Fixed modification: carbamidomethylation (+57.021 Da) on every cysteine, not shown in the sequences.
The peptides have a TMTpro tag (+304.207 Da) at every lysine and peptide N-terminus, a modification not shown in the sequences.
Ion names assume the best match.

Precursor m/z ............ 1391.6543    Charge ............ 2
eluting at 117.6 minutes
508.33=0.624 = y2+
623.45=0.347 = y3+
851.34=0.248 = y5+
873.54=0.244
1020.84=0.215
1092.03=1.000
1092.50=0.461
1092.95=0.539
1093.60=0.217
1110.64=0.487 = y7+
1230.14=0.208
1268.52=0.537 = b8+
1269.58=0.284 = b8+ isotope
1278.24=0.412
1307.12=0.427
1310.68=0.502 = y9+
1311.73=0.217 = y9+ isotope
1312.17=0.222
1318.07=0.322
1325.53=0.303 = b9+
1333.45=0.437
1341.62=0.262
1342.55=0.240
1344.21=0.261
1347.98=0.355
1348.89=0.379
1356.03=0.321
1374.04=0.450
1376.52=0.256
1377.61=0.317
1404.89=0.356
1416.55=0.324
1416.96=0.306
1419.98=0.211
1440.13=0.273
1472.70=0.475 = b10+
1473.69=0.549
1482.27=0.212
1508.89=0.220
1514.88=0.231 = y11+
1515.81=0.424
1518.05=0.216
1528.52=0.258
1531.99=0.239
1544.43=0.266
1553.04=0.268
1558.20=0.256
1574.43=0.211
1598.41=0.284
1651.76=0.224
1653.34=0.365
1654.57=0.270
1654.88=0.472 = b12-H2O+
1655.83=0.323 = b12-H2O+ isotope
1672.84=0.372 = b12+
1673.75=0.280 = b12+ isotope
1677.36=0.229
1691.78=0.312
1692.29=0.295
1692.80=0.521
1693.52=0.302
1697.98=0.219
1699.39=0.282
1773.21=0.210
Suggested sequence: EASECEEEGFSICVEVN(+0.98)GK (confidence 90%)
Modifications: deamidation on N17; Calculated monoisotopic mass: 2781.2970 Da; Mass error: -1.1 ppm; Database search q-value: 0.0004; Measured neutral mass: 2781.294 Da

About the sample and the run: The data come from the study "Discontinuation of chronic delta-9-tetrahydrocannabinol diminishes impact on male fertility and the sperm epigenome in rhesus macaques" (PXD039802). The sample material stems from Macaca mulatta. Experimental condition: run type: fraction series; material: seminal fluid; mixed conditions: pre-THC, moderate THC, heavy THC and post-discontinuation samples plus pooled reference. Digestion enzyme: trypsin. These spectra were measured on Orbitrap Fusion. Fragment tolerance: 0.5 m/z.